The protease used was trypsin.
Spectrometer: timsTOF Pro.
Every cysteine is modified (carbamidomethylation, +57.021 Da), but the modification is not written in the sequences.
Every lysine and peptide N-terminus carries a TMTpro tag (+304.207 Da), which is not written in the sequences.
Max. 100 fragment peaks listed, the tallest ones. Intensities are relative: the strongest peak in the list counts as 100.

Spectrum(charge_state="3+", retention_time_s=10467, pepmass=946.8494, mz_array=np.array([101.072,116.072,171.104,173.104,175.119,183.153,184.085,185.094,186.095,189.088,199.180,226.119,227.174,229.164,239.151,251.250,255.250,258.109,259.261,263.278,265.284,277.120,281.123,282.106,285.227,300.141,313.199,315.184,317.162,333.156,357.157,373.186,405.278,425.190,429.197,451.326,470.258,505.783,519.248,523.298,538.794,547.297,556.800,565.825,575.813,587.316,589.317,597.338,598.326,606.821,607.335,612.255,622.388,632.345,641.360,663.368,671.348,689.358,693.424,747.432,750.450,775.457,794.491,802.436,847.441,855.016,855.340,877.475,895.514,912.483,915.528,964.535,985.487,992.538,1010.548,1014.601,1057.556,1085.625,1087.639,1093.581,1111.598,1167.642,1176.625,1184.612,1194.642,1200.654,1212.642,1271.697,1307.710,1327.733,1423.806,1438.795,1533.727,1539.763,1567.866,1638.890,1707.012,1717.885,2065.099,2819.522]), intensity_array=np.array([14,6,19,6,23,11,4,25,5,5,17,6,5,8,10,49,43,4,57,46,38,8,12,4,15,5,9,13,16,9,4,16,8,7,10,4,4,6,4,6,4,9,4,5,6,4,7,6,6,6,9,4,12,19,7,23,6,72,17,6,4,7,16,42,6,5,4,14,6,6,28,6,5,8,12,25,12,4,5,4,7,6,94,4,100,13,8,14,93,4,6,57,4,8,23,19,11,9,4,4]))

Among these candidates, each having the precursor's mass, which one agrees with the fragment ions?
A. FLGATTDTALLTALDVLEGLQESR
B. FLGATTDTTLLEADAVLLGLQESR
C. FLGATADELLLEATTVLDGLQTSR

Choice B (FLGATTDTTLLEADAVLLGLQESR).

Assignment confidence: confident, 99%
Ion assignments: 101.07 (immonium Q); 175.12 (y1+); 199.18 (int(LL-CO)); 227.17 (int(LL)); 258.11 (int(QE)); 373.19 (y3-H2O+); 429.20 (int(LEAD)); 519.25 (y4+); 622.39 (b3+); 632.35 (y5+); 671.35 (y6-H2O+); 689.36 (y6+); 693.42 (b4+); 802.44 (y7+); 895.51 (b6+); 915.53 (y8+); 992.54 (b7-H2O+); 1010.55 (b7+); 1014.60 (y9+); 1085.63 (y10+); 1093.58 (b8-H2O+); 1111.60 (b8+); 1194.64 (b9-H2O+); 1200.65 (y11+); 1212.64 (b9+); 1271.70 (y12+); 1307.71 (b10-H2O+); 1438.80 (b11+); 1567.87 (b12+); 1638.89 (b13+)